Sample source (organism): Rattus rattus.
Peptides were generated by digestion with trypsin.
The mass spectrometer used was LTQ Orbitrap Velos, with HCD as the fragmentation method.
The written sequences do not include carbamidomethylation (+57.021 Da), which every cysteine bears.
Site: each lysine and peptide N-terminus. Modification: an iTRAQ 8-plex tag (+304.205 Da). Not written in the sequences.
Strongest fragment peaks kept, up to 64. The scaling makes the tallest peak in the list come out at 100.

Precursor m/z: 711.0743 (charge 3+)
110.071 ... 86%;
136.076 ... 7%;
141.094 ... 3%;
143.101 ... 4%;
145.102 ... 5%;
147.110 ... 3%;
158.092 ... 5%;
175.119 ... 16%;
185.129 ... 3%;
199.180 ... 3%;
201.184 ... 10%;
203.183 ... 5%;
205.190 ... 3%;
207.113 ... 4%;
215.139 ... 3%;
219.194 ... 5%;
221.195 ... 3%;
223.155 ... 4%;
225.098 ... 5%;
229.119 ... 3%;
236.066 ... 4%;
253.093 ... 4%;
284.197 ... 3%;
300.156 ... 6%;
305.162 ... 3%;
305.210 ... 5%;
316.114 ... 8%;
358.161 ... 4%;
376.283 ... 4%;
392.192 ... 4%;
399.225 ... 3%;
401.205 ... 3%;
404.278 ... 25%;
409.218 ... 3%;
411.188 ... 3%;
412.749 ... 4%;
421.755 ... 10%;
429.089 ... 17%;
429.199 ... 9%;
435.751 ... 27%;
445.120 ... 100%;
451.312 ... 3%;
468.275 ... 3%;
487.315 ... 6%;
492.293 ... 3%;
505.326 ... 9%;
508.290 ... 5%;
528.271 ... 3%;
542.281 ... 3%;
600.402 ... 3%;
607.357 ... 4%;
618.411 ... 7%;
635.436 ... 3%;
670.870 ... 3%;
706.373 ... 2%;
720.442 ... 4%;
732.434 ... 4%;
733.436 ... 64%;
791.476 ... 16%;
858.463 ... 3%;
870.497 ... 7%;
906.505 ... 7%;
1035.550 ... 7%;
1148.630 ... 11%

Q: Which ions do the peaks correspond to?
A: 110.071 = imm. H, 158.092 = y1-NH3, 175.119 = y1, 185.129 = int. AL, 215.139 = int. TL, 225.098 = int. DH-CO, 229.119 = int. LD, 253.093 = int. DH, 284.197 = int. ALV, 300.156 = int. DAL, 305.162 = y2-NH3, 305.210 = intact tag, 316.114 = int. EDA, 358.161 = int. IED, 376.283 = a1, 392.192 = y3-NH3, 399.225 = int. DALV, 404.278 = b1, 409.218 = y3, 429.199 = int. IEDA, 435.751 = b5 2+, 487.315 = b2-H2O, 492.293 = b6 2+, 505.326 = b2, 508.290 = y4, 600.402 = b3-H2O, 607.357 = y5, 618.411 = b3, 670.870 = b9 2+, 720.442 = y6, 733.436 = b4, 791.476 = y7, 870.497 = b5, 906.505 = y8, 1035.550 = y9, 1148.630 = y10

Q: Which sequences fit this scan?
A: VTLDHIIEDALVVSFR [99%]

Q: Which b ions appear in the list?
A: b1, b2, b3, b4, b5, b6 and b9.

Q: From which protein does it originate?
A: PWWP domain containing 2A (Pwwp2a, A0A8I5ZT71, Rattus norvegicus), residues 144 to 159.

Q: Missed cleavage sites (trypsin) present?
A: Missed sites: 0.